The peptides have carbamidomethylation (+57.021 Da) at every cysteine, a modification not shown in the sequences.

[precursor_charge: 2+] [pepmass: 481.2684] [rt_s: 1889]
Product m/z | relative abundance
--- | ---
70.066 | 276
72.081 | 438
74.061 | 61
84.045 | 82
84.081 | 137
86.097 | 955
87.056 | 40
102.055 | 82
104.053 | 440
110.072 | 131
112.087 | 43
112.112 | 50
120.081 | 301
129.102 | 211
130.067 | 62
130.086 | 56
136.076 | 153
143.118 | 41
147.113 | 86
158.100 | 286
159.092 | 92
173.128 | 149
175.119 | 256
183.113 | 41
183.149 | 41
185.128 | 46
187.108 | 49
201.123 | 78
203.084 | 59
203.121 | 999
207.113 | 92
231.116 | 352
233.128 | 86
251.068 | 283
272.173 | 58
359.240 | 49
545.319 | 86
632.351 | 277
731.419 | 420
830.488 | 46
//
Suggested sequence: MVVSWIAR 0.99
Mods: none
Monoisotopic mass: 960.5215 Da
Precursor mass error: +0.8 ppm
Intensity explained: 61%
Backbone bonds with an ion: 6 of 7
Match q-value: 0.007
Order taken from the database: I6-A7
Fragment matches:
- 72.081: Imm-V
- 86.097: Imm-L/I
- 104.053: Imm-M
- 112.087: Imm-R-NH3
- 159.092: Imm-W
- 175.119: y1
- 185.128: internal IA
- 187.108: internal VS
- 203.121: a2
- 231.116: b2
- 359.240: y3
- 545.319: y4
- 632.351: y5
- 731.419: y6
- 830.488: y7

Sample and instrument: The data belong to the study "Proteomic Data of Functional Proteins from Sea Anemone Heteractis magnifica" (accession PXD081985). Conditions of this sample: organism: Heteractis magnifica; material: tentacle tissue. Proteins were digested with trypsin. How were the spectra acquired? On Q Exactive, using HCD.